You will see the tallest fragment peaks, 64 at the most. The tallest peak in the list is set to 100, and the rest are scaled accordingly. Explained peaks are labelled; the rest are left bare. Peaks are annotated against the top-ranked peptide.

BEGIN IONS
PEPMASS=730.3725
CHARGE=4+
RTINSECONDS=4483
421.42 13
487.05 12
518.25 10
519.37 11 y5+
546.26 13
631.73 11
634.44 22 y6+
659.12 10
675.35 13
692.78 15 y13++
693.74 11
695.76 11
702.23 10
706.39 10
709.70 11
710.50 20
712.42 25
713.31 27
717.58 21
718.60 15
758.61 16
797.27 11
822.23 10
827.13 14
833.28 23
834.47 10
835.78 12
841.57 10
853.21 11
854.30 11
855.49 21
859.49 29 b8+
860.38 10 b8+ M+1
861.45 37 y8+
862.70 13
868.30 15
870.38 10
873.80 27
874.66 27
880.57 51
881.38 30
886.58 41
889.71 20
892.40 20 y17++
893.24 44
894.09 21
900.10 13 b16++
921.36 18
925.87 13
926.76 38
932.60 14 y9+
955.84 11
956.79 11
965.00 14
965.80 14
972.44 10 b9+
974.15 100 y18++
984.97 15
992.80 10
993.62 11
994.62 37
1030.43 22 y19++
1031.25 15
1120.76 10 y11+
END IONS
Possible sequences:
- VYPATLTILYNDVAYTSTANIDVGSEK	90%
Elemental formula: C131H204N30O45
Monoisotopic mass: 2917.4597 Da
Precursor error: +0.4 ppm
Stretches of unproven order: V1-I8, N11-A14, Y15-T16, S17-T18, N20-I21, V23-K27

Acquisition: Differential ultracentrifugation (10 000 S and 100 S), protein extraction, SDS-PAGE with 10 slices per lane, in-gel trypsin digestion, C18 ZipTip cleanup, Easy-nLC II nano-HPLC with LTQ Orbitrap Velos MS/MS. Experimental condition: run type: fraction series; organism: Methanosaeta and Candidatus Velamenicoccus archaeovorus (enrichment culture); material: cells; medium: methanogenic medium with limonene as carbon source; extract: 10 000 S pellet (10kS cells); fraction: gel slice 01. The protease here was trypsin. Acquisition details: instrument LTQ Orbitrap Velos, fragmentation CID. Expect fragment mass errors of up to 0.5 m/z.